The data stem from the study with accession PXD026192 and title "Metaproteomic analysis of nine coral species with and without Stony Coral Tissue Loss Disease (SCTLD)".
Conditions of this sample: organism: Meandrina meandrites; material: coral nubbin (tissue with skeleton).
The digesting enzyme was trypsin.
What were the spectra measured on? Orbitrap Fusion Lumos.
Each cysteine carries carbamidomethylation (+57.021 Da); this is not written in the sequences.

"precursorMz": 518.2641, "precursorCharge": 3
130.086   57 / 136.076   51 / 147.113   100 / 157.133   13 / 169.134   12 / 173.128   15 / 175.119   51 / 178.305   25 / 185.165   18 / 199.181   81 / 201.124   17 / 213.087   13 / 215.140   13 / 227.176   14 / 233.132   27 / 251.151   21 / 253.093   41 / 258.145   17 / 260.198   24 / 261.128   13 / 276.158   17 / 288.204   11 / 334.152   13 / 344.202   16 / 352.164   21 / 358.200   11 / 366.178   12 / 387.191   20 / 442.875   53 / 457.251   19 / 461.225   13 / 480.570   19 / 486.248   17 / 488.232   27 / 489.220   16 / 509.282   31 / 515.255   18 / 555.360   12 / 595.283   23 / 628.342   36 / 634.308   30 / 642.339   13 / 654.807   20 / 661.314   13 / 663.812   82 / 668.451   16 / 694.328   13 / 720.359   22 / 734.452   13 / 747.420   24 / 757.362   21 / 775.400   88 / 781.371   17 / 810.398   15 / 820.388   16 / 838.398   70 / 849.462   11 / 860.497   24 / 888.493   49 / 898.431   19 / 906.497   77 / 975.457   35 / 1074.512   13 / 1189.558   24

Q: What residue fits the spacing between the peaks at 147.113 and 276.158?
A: The residue matching the gap of 129.045 is glutamate (E), residue mass 129.043.

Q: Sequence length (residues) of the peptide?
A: 13 amino acid residues.

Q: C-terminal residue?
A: It is lysine (K).

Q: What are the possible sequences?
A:
#1 ILHDVHGFTEQEK - almost certain, 99%

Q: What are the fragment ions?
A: y(1) = 147.113, y(2) = 276.158, y(5) = 634.308, y(6) = 781.371, y(7) = 838.398, y(8) = 975.457, y(8)^2 = 488.232, y(9) = 1074.512, y(10) = 1189.558, y(10)^2 = 595.283, y(11)^2 = 663.812, y(11)^3 = 442.875, y(12)^2 = 720.359, y(12)^3 = 480.570, b(2) = 227.176, b(6)^2 = 358.200, y(1)-NH3 = 130.086, y(2)-H2O = 258.145, y(3)-NH3 = 387.191, y(4)-H2O = 515.255, y(7)-H2O = 820.388, y(11)-H2O^2 = 654.807, a(2) = 199.181, internal LH = 251.151, internal HD = 253.093, internal HDV = 352.164, internal LHD = 366.178, internal HDVH = 489.220